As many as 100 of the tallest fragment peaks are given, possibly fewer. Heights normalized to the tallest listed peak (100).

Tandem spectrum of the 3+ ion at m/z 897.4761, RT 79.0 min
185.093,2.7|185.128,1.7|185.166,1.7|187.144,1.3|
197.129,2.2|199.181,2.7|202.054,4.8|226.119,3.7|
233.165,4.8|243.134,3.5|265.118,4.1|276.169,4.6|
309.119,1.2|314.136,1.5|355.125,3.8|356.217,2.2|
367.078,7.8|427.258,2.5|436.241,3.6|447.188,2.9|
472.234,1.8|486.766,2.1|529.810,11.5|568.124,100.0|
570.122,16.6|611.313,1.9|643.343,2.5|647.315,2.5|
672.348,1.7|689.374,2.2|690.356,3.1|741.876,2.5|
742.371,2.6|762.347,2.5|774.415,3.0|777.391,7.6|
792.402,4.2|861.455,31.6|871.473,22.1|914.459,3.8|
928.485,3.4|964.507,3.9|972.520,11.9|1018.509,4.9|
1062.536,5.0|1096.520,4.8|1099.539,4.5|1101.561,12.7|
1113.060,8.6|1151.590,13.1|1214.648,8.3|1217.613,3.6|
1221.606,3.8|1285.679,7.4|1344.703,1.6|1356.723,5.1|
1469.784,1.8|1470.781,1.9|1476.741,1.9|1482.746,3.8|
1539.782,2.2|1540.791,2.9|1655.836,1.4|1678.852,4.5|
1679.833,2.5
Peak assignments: {"y7": 774.42, "y8": 871.47, "y8++": 436.24, "y9": 972.52, "y9++": 486.77, "y10": 1101.56, "y11": 1214.65, "y12": 1285.68, "y12++": 643.34, "y13": 1356.72, "y14": 1469.78, "y18++": 928.49, "y22++": 1151.59, "b11": 1221.61, "b11++": 611.31, "b9-NH3": 1018.51, "a2": 233.17, "internal PSFD": 447.19, "y14 isotope": 1470.78}
Peptide: LFKPSFDVTDALAALETPNAASQKR, 0.90
PTMs: none; Elemental formula: C120H192N32O38; Theoretical neutral mass: 2689.4075 Da; Precursor mass error: -0.4 ppm; Bonds covered: 10 of 24; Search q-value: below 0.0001; Source protein: DNA topoisomerase 2-binding protein 1 (Topbp1, Q6ZQF0); Position in protein: 835-859; Observed mass: 2689.406 Da; Residues the ladder does not order: L1-K3, P4-D7, V8-A11, N19-R25

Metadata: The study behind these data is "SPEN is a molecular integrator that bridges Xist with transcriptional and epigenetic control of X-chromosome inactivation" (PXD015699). The analysed material came from Mus musculus. The sample: material: nuclear extract; extract: GFP-trap immunoprecipitate. Protease used: trypsin. Mass spectrometer Q Exactive HF-X, fragmentation HCD.